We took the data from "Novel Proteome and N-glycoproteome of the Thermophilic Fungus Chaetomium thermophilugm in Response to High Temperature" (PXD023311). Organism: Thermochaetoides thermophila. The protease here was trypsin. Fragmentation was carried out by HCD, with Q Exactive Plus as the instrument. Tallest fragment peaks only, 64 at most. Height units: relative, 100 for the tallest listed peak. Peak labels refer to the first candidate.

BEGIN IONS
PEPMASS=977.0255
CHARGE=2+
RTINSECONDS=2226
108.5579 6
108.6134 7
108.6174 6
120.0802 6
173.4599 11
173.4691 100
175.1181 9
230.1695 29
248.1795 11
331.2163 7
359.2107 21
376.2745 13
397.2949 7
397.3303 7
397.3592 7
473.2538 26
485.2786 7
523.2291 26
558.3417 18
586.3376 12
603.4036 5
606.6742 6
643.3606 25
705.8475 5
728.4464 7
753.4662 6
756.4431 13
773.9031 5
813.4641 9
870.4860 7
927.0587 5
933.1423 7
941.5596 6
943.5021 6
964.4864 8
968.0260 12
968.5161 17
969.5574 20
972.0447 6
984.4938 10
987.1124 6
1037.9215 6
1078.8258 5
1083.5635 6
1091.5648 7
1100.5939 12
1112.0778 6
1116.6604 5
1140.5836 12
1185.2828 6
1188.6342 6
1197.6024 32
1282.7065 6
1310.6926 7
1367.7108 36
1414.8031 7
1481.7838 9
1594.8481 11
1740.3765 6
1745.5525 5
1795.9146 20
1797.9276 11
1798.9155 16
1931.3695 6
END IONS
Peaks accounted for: 120.0802 immonium F, 175.1181 y_1, 230.1695 whole tag, 331.2163 a_1, 359.2107 b_1, 473.2538 b_2, 523.2291 y_3-NH3, 558.3417 a_3, 586.3376 b_3, 643.3606 b_4, 728.4464 a_5, 756.4431 b_5, 813.4641 b_6, 870.4860 b_7, 941.5596 a_8, 968.0260 p-H2O(2+), 968.5161 p-NH3(2+), 969.5574 b_8, 984.4938 y_7, 1083.5635 y_8, 1100.5939 b_9, 1140.5836 y_9, 1197.6024 y_10, 1282.7065 b_11-H2O, 1310.6926 y_11, 1367.7108 y_12, 1594.8481 y_14
Candidate: [TMT6plex]-ENIGIGGVMSLLW[Dioxidation]FR
Reliability: 85%
Chemical formula: C86[13C]4H142N21[15N]O24S
Cleavages seen: 10 of 14
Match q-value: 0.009
Source protein: ATP citrate synthase (CTHT_0015950, G0S246)
Location: 410-424
Stretches of unproven order: S10-F14